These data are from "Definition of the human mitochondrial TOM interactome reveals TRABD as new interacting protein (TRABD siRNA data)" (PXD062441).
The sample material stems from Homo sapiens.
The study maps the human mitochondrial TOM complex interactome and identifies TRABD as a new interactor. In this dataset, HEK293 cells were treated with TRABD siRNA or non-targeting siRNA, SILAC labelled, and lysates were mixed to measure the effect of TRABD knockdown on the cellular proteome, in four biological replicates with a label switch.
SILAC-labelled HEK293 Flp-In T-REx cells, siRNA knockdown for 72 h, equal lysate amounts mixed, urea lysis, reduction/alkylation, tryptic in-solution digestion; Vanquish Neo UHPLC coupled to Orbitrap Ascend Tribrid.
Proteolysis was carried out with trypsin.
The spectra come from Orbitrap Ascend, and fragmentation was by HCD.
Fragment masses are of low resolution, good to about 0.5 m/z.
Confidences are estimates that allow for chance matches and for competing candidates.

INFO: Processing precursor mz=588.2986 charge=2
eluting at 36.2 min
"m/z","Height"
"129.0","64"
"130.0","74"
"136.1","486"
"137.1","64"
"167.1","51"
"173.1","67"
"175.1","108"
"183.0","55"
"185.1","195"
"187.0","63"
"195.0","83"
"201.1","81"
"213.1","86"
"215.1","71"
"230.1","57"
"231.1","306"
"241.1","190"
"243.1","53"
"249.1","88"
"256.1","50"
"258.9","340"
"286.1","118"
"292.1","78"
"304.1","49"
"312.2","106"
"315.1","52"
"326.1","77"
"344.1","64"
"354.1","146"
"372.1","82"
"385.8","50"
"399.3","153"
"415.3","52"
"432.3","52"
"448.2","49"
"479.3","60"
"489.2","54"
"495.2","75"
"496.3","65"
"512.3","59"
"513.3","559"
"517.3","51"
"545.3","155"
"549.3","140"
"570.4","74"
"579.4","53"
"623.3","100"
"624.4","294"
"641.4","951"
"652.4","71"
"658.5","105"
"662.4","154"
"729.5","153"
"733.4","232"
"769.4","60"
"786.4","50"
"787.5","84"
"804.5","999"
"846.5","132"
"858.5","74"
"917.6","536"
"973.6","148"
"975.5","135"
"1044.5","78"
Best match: EELYQNLTR(+10) (prob. 99%)
Calculated monoisotopic mass: 1174.5858 Da
Intensity explained: 63%
Backbone bonds with an ion: 7 of 8
From protein: Spectrin alpha chain, non-erythrocytic 1 (SPTAN1, Q13813)
Location: 2427-2435
Protein's organism: Homo sapiens
Residues the ladder does not order: none
Annotation: 804.5 [y6] | 641.4 [y5] | 513.3 [y4] | 917.6 [y7] | 136.1 [imm Y] | 258.9 [b2] | 231.1 [a2] | 624.4 [y5-NH3] | 185.1 [y1] | 241.1 [b2-H2O] | 399.3 [y3] | 354.1 [b3-H2O] | 286.1 [y2] | 312.2 [y5-H2O²⁺] | 623.3 [y5-H2O] | 787.5 [y6-NH3] | 372.1 [b3] | 495.2 [y4-H2O] | 344.1 [a3] | 579.4 [precursor-H2O²⁺] | 517.3 [b4-H2O] | 167.1 [y1-H2O] | 786.4 [y6-H2O]